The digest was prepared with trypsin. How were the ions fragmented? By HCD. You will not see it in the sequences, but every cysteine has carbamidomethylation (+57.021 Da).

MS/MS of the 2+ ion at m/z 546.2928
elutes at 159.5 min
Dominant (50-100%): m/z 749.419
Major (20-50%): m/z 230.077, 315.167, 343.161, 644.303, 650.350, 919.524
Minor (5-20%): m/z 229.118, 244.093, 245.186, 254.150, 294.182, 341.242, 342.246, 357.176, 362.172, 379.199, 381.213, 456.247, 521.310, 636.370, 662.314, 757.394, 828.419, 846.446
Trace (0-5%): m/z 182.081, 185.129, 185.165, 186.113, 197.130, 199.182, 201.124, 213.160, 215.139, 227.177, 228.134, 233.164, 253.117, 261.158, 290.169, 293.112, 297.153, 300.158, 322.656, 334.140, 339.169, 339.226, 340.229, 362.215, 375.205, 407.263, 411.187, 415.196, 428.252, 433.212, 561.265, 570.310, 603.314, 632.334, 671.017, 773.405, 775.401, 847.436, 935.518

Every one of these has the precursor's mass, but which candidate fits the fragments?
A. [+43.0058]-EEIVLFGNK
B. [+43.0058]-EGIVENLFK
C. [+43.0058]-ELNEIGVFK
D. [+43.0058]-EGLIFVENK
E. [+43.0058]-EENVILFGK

[+43.0058]-EGIVENLFK, labeled B.

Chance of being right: 0.99
Annotation:
749.419: y6
919.524: y8
650.350: y5
230.077: b2
343.161: b3
315.167: a3
294.182: y2
521.310: y4
357.176: int. ENL
456.247: int. IVEN
229.118: int. VE
244.093: int. EN
632.334: y5-H2O
228.134: int. NL
201.124: int. VE-CO
407.263: y3
375.205: int. NLF
339.169: int. ENL-H2O
185.165: int. IV-CO
261.158: y4++
213.160: int. IV